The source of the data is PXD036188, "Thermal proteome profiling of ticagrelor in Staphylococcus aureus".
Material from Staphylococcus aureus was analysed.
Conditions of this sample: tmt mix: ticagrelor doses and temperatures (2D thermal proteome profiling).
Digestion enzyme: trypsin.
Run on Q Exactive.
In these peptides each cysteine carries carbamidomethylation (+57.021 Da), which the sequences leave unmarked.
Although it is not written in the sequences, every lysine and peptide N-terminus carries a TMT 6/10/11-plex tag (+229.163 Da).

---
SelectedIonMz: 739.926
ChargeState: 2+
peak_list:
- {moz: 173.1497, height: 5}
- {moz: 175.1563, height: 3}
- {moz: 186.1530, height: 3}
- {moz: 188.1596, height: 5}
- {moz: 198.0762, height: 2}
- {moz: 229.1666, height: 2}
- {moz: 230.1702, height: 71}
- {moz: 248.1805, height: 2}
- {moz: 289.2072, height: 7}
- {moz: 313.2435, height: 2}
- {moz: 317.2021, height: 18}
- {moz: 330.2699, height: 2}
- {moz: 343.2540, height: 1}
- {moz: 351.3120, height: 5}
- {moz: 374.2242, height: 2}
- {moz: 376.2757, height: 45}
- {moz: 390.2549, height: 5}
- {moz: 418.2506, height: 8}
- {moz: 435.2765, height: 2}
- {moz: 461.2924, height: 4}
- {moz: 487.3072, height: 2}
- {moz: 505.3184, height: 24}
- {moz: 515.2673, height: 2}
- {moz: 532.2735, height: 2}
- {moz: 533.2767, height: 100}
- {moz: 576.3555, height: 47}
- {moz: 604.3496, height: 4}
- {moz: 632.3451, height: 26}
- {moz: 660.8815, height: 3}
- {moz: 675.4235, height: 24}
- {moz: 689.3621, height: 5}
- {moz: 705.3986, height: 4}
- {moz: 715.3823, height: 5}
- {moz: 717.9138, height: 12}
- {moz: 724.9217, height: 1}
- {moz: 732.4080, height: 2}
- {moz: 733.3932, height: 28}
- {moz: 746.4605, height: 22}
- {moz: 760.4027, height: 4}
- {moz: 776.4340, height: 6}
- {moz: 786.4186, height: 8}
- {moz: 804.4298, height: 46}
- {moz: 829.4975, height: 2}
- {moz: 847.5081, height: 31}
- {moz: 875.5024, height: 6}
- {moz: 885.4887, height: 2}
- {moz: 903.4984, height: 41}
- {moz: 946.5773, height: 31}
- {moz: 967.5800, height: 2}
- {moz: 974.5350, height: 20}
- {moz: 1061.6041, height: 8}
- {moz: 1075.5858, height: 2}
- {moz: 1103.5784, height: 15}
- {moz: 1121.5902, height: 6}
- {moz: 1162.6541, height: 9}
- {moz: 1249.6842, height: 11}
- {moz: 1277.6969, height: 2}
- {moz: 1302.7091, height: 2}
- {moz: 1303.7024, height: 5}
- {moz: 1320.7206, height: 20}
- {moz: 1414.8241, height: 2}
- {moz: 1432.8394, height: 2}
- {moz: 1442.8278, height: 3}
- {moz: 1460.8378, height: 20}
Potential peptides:
  STDVTAVAEK - firm, 99%
Modified residues: only the fixed ones
Monoisotopic mass: 1477.8394 Da
Share of listed intensity explained: 82%
Cleavages seen: 9 of 9
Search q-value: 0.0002
Observed mass: 1477.837 Da
Order taken from the database: none
Interpreted peaks: 230.1702: cleaved tag | 289.2072: a(1) | 317.2021: b(1) | 376.2757: y(1) | 390.2549: a(2) | 418.2506: b(2) | 487.3072: y(2)-H2O | 505.3184: y(2) | 515.2673: b(3)-H2O | 533.2767: b(3) | 576.3555: y(3) | 604.3496: a(4) | 632.3451: b(4) | 675.4235: y(4) | 705.3986: a(5) | 715.3823: b(5)-H2O | 733.3932: b(5) | 746.4605: y(5) | 776.4340: a(6) | 786.4186: b(6)-H2O | 804.4298: b(6) | 829.4975: y(6)-H2O | 847.5081: y(6) | 875.5024: a(7) | 885.4887: b(7)-H2O | 903.4984: b(7) | 946.5773: y(7) | 974.5350: b(8) | 1061.6041: y(8) | 1075.5858: a(9) | 1103.5784: b(9) | 1162.6541: y(9)